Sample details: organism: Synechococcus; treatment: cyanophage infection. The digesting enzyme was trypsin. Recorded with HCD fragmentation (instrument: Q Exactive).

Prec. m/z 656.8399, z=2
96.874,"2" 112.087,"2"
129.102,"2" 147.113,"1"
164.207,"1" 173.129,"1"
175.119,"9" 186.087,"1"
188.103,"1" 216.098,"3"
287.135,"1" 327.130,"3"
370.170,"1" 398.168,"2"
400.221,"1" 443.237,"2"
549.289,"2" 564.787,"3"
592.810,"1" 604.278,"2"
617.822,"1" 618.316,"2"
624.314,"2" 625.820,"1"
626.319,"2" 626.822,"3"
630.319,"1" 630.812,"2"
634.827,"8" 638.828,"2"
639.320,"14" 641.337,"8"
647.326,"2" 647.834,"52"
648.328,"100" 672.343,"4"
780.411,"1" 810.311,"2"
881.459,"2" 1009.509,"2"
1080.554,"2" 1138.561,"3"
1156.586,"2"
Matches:
1. QSAGATRPTGPNR 99%
Modifications: none; Chemical formula: C52H89N21O19; Monoisotopic mass: 1311.6644 Da; Error: +0.7 ppm; Bonds covered: 6 of 12; Order not fixed by the main ion series: G4-R7, P8-T9, G10-N12
Labelled peaks: y1 175.119; y4 443.237; y6 641.337; y11^2+ 549.289; y12^2+ 592.810; b2 216.098; b3 287.135; b7 672.343; b12 1138.561; y6-NH3 624.314; y7-NH3 780.411; y8-NH3 881.459; y10-NH3 1009.509; y11-NH3 1080.554; b4-NH3 327.130; b5-NH3 398.168; a2 188.103; precursor-H2O^2+ 647.834; precursor-NH3^2+ 648.328; internal-TGPN 370.170; R-NH3 immonium 112.087